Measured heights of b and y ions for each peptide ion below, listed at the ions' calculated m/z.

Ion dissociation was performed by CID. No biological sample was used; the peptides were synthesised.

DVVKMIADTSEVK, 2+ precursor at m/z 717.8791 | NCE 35
215.103 | 4% "b(2)"
246.181 | 10% "y(2)"
314.171 | 9% "b(3)"
339.669 | 12% "y(6)++"
343.699 | 5% "b(6)++"
375.224 | 2% "y(3)"
379.217 | 2% "b(7)++"
431.729 | 2% "y(8)++"
436.731 | 1% "b(8)++"
442.266 | 7% "b(4)"
462.256 | 7% "y(4)"
487.255 | 5% "b(9)++"
497.250 | 4% "y(9)++"
530.771 | 4% "b(10)++"
561.297 | 39% "y(10)++"
563.304 | 50% "y(5)"
573.307 | 24% "b(5)"
595.292 | 5% "b(11)++"
610.831 | 18% "y(11)++"
660.366 | 34% "y(12)++"
678.330 | 29% "y(6)"
686.391 | 35% "b(6)"
749.368 | 48% "y(7)"
757.428 | 12% "b(7)"
862.452 | 63% "y(8)"
872.455 | 31% "b(8)"
973.502 | 6% "b(9)"
993.492 | 100% "y(9)"
1060.534 | 3% "b(10)"
1121.587 | 26% "y(10)"
1189.577 | 18% "b(11)"
1220.656 | 5% "y(11)"
1288.645 | 12% "b(12)"

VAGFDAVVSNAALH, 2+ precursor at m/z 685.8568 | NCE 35
228.134 | 3% "b(3)"
269.161 | 3% "y(2)"
340.198 | 6% "y(3)"
375.203 | 5% "b(4)"
411.235 | 5% "y(4)"
441.246 | 3% "y(9)++"
490.230 | 16% "b(5)"
498.759 | 2% "y(10)++"
525.278 | 21% "y(5)"
561.267 | 22% "b(6)"
572.293 | 6% "y(11)++"
600.804 | 4% "y(12)++"
612.310 | 65% "y(6)"
636.323 | 11% "y(13)++"
660.335 | 41% "b(7)"
711.378 | 100% "y(7)"
759.404 | 27% "b(8)"
810.447 | 40% "y(8)"
846.436 | 5% "b(9)"
881.484 | 26% "y(9)"
960.479 | 3% "b(10)"
996.511 | 31% "y(10)"
1031.516 | 6% "b(11)"
1102.553 | 2% "b(12)"
1143.579 | 4% "y(11)"
1200.601 | 8% "y(12)"
1215.637 | 3% "b(13)"

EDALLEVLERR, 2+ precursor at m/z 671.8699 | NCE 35
245.077 | 4% "b(2)"
316.114 | 5% "b(3)"
331.220 | 14% "y(2)"
336.711 | 5% "y(5)++"
401.233 | 20% "y(6)++"
429.198 | 6% "b(4)"
457.775 | 5% "y(7)++"
460.263 | 2% "y(3)"
514.317 | 9% "y(8)++"
542.282 | 6% "b(5)"
549.835 | 100% "y(9)++"
573.347 | 6% "y(4)"
584.814 | 6% "b(10)++"
607.349 | 22% "y(10)++"
770.393 | 5% "b(7)"
801.458 | 5% "y(6)"
883.477 | 7% "b(8)"
914.542 | 8% "y(7)"
1012.520 | 5% "b(9)"
1027.626 | 1% "y(8)"
1098.663 | 5% "y(9)"
1168.621 | 12% "b(10)"

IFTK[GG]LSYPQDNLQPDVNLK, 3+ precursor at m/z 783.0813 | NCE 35
261.160 | 3% "b(2)"
343.198 | 3% "y(6)++"
362.207 | 1% "b(3)"
374.240 | 5% "y(3)"
407.227 | 1% "y(7)++"
463.769 | 1% "y(8)++"
473.308 | 4% "y(4)"
520.790 | 2% "y(9)++"
588.335 | 2% "y(5)"
604.345 | 5% "b(4)"
654.335 | 2% "b(10)++"
685.388 | 100% "y(6)"
690.859 | 61% "y(12)++"
711.357 | 4% "b(11)++"
717.429 | 14% "b(5)"
767.899 | 12% "b(12)++"
772.391 | 28% "y(13)++"
804.461 | 17% "b(6)"
813.446 | 20% "y(7)"
815.907 | 9% "y(14)++"
831.928 | 14% "b(13)++"
872.449 | 4% "y(15)++"
926.531 | 5% "y(8)"
937.968 | 1% "b(15)++"
967.525 | 38% "b(7)"
987.502 | 3% "b(16)++"
993.518 | 6% "y(16)++"
1040.573 | 4% "y(9)"
1044.042 | 41% "y(17)++"
1101.066 | 2% "b(18)++"
1117.576 | 3% "y(18)++"
1155.600 | 3% "y(10)"
1192.636 | 2% "b(9)"
1534.790 | 1% "b(12)"

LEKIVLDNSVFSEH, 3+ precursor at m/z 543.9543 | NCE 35
243.134 | 12% "b(2)"
260.114 | 4% "y(4)++"
285.119 | 2% "y(2)"
292.194 | 5% "b(5)++"
309.648 | 4% "y(5)++"
348.736 | 3% "b(6)++"
353.164 | 3% "y(6)++"
371.229 | 4% "b(3)"
372.151 | 13% "y(3)"
406.250 | 12% "b(7)++"
410.185 | 5% "y(7)++"
463.271 | 9% "b(8)++"
467.699 | 8% "y(8)++"
484.313 | 12% "b(4)"
506.787 | 23% "b(9)++"
519.220 | 100% "y(4)"
524.241 | 30% "y(9)++"
556.322 | 15% "b(10)++"
573.775 | 4% "y(10)++"
583.381 | 11% "b(5)"
618.288 | 29% "y(5)"
630.317 | 11% "y(11)++"
673.372 | 4% "b(12)++"
694.364 | 29% "y(12)++"
696.465 | 10% "b(6)"
705.320 | 27% "y(6)"
737.893 | 2% "b(13)++"
758.886 | 7% "y(13)++"
811.492 | 8% "b(7)"
819.363 | 4% "y(7)"
925.535 | 4% "b(8)"
934.390 | 2% "y(8)"
1012.567 | 7% "b(9)"
1111.636 | 2% "b(10)"

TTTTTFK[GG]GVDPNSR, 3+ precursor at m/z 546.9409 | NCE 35
175.119 | 3% "y(1)"
203.103 | 8% "b(2)"
237.127 | 4% "y(4)++"
262.151 | 2% "y(2)"
294.640 | 3% "y(5)++"
304.150 | 1% "b(3)"
344.175 | 2% "y(6)++"
372.685 | 2% "y(7)++"
376.194 | 1% "y(3)"
405.198 | 1% "b(4)"
448.230 | 3% "b(7)++"
473.247 | 39% "y(4)"
476.740 | 2% "b(8)++"
493.754 | 10% "y(8)++"
506.246 | 3% "b(5)"
526.275 | 100% "b(9)++"
567.289 | 6% "y(9)++"
583.788 | 11% "b(10)++"
588.274 | 22% "y(5)"
617.812 | 10% "y(10)++"
632.314 | 1% "b(11)++"
653.314 | 2% "b(6)"
668.336 | 11% "y(11)++"
687.342 | 2% "y(6)"
689.336 | 59% "b(12)++"
718.860 | 67% "y(12)++"
744.363 | 9% "y(7)"
769.384 | 10% "y(13)++"
895.452 | 1% "b(7)"

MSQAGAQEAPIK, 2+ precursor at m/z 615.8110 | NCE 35
219.080 | 2% "b(2)"
260.197 | 2% "y(2)"
347.138 | 10% "b(3)"
357.250 | 53% "y(3)"
418.175 | 25% "b(4)"
428.287 | 35% "y(4)"
475.197 | 5% "b(5)"
506.775 | 25% "y(10)++"
546.234 | 12% "b(6)"
550.291 | 18% "y(11)++"
557.329 | 20% "y(5)"
674.293 | 8% "b(7)"
685.388 | 30% "y(6)"
756.425 | 20% "y(7)"
803.335 | 22% "b(8)"
813.446 | 100% "y(8)"
874.372 | 42% "b(9)"
884.484 | 56% "y(9)"
971.425 | 1% "b(10)"
1012.542 | 8% "y(10)"
1084.509 | 15% "b(11)"
1099.574 | 6% "y(11)"

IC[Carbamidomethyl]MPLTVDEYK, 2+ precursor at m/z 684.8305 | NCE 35
274.122 | 31% "b(2)"
310.176 | 3% "y(2)"
405.162 | 16% "b(3)"
439.219 | 2% "y(3)"
482.753 | 2% "y(8)++"
502.215 | 2% "b(4)"
548.273 | 10% "y(9)++"
554.246 | 8% "y(4)"
615.299 | 3% "b(5)"
628.289 | 14% "y(10)++"
653.314 | 6% "y(5)"
716.347 | 1% "b(6)"
754.362 | 7% "y(6)"
815.415 | 3% "b(7)"
867.446 | 3% "y(7)"
930.442 | 1% "b(8)"
964.499 | 100% "y(8)"
1059.485 | 2% "b(9)"
1095.539 | 58% "y(9)"
1255.570 | 2% "y(10)"

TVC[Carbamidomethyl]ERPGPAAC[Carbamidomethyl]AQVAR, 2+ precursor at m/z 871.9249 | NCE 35
345.224 | 2% "y(3)"
473.283 | 2% "y(4)"
490.197 | 2% "b(4)"
544.320 | 3% "y(5)"
549.280 | 7% "y(11)++"
600.268 | 4% "b(11)++"
627.330 | 45% "y(12)++"
635.787 | 3% "b(12)++"
646.298 | 25% "b(5)"
691.852 | 8% "y(13)++"
699.816 | 3% "b(13)++"
704.351 | 4% "y(6)"
749.350 | 3% "b(14)++"
771.867 | 2% "y(14)++"
775.388 | 7% "y(7)"
784.869 | 1% "b(15)++"
800.372 | 3% "b(7)"
821.401 | 3% "y(15)++"
943.478 | 7% "y(9)"
968.462 | 3% "b(9)"
1000.499 | 5% "y(10)"
1039.499 | 7% "b(10)"
1097.552 | 100% "y(11)"
1199.530 | 4% "b(11)"
1270.567 | 5% "b(12)"
1398.625 | 5% "b(13)"
1497.694 | 3% "b(14)"
1568.731 | 13% "b(15)"

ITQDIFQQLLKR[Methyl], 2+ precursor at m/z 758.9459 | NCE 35
317.230 | 8% "y(2)"
343.198 | 2% "b(3)"
400.261 | 1% "y(6)++"
430.314 | 15% "y(3)"
458.225 | 23% "b(4)"
473.795 | 3% "y(7)++"
530.337 | 25% "y(8)++"
543.398 | 23% "y(4)"
571.309 | 7% "b(5)"
587.851 | 15% "y(9)++"
651.880 | 48% "y(10)++"
671.456 | 22% "y(5)"
702.404 | 46% "y(11)++"
718.377 | 7% "b(6)"
799.515 | 39% "y(6)"
846.436 | 3% "b(7)"
946.583 | 100% "y(7)"
974.494 | 5% "b(8)"
1059.667 | 29% "y(8)"
1087.578 | 8% "b(9)"
1174.694 | 23% "y(9)"
1200.662 | 7% "b(10)"
1302.753 | 9% "y(10)"
1328.757 | 2% "b(11)"

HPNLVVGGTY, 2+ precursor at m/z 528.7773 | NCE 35
182.081 | 34% "y(1)"
235.119 | 9% "b(2)"
283.129 | 15% "y(2)"
330.695 | 2% "b(6)++"
340.150 | 9% "y(3)"
359.206 | 2% "b(7)++"
387.716 | 2% "b(8)++"
397.172 | 36% "y(4)"
438.240 | 100% "b(9)++"
462.246 | 8% "b(4)"
496.240 | 69% "y(5)"
561.314 | 68% "b(5)"
595.309 | 7% "y(6)"
660.383 | 89% "b(6)"
717.404 | 14% "b(7)"
774.426 | 28% "b(8)"
822.436 | 5% "y(8)"
875.473 | 83% "b(9)"

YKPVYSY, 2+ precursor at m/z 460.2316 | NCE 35
182.081 | 25% "y(1)"
269.113 | 29% "y(2)"
292.166 | 56% "b(2)"
369.695 | 3% "b(6)++"
432.177 | 16% "y(3)"
488.287 | 11% "b(4)"
531.245 | 2% "y(4)"
628.298 | 100% "y(5)"
651.350 | 24% "b(5)"
738.382 | 38% "b(6)"
756.393 | 4% "y(6)"